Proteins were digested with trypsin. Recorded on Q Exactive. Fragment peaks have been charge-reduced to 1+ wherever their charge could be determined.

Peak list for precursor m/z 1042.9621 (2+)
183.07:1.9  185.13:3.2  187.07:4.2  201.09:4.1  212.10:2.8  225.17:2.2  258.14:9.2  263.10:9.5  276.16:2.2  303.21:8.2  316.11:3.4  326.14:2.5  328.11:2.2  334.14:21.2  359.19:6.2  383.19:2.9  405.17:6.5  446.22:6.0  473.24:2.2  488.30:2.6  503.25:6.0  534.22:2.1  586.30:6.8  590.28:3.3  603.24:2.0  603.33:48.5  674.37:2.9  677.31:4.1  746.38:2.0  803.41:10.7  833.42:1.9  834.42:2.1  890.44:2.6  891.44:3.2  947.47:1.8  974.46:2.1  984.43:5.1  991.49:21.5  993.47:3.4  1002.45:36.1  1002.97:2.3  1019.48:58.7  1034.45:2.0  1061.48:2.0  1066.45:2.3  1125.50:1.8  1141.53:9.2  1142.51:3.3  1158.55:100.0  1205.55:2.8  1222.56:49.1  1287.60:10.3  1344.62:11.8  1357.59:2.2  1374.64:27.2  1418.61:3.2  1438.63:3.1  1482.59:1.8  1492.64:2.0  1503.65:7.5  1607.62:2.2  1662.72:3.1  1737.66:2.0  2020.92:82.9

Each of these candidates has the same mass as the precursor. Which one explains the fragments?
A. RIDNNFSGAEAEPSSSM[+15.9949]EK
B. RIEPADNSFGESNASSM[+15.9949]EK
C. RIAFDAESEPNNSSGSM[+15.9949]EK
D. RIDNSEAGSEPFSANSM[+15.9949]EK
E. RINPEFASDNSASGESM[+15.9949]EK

Option C. Ion matches (b and y): 2 for A, 2 for B, 11 for C, 3 for D and 2 for E.

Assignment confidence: 0.99
Peak labels:
  258.14 y2-H2O
  276.16 y2
  316.11 internal DAE
  326.14 internal PNN
  334.14 internal AFD
  359.19 y3-CH4SO
  405.17 y3-H2O
  446.22 y4-CH4SO
  488.30 b4
  503.25 y5-CH4SO
  586.30 b5-NH3
  590.28 y6-CH4SO
  603.33 b5
  674.37 b6
  803.41 b7
  890.44 b8
  991.49 a9
  1002.45 b9-NH3
  1019.48 b9
  1034.45 p-NH3++
  1066.45 y10
  1344.62 b12
  1418.61 y14-CH4SO
  1482.59 y14
  1662.72 b16